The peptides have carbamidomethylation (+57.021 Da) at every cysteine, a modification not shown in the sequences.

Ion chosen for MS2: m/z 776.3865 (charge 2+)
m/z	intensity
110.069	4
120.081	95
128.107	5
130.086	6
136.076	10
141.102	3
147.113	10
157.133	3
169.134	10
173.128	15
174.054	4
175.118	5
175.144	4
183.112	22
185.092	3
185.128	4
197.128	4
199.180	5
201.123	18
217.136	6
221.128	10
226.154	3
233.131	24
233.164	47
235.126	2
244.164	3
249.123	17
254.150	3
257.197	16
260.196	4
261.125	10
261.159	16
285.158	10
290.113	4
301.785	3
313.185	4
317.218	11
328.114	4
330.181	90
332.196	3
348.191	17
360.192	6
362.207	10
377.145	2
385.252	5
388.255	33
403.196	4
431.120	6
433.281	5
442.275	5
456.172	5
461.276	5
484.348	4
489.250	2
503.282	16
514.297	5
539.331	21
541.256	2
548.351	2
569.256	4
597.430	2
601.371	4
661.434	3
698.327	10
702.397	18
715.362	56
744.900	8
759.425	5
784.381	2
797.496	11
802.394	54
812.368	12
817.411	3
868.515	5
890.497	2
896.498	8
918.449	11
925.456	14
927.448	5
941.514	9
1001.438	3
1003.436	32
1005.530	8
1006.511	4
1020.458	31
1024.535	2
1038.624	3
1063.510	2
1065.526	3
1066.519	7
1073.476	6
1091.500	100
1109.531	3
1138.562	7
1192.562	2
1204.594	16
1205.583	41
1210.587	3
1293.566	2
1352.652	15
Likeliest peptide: VTFIAW[Dioxidation]SPDDAGIK
Match probability: 90%
PTMs: dioxidation on W6
Theoretical neutral mass: 1550.7617 Da
Precursor error: -2.1 ppm
Bonds covered: 11 of 13
Protein match: Cofilin (SMACR_12757, A0A8S9A0L3)
Taxon: Sordaria macrospora
Residues whose order the peaks leave open: V1-T2, P8-D9
Peak assignments: 120.08 imm F, 130.09 y1-NH3, 147.11 y1, 157.13 internal-IA-CO, 173.13 a2, 183.11 b2-H2O, 185.09 internal-SP, 185.13 internal-IA, 201.12 b2, 221.13 internal-TF-CO, 233.16 internal-FI-CO, 249.12 internal-TF, 260.20 y2, 261.16 internal-FI, 290.11 internal-AW[Dioxidation], 317.22 y3, 328.11 internal-PDD, 330.18 b3-H2O, 332.20 internal-FIA, 348.19 b3, 362.21 internal-TFI, 377.15 internal-AW[Dioxidation]S, 388.26 y4, 403.20 internal-IAW[Dioxidation], 433.28 a4, 456.17 internal-PDDAG, 461.28 b4, 503.28 y5, 514.30 b5-H2O, 569.26 internal-PDDAGI, 715.36 y7, 784.38 y8-H2O, 802.39 y8, 1003.44 y9-NH3, 1020.46 y9, 1091.50 y10, 1204.59 y11

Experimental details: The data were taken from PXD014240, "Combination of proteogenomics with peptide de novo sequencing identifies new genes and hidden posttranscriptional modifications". The sample was obtained from Sordaria macrospora. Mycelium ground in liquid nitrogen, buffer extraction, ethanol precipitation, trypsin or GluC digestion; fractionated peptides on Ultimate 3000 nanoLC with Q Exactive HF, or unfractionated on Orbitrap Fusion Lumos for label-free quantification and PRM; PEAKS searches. Conditions of this sample: strain: R19027 (wild type); genotype: wild type; genome: PRJNA391581; material: mycelium; time: 7 days; medium: BMM liquid medium; method: trypsin digestion, pH 8. The peptides come from proteins digested with trypsin.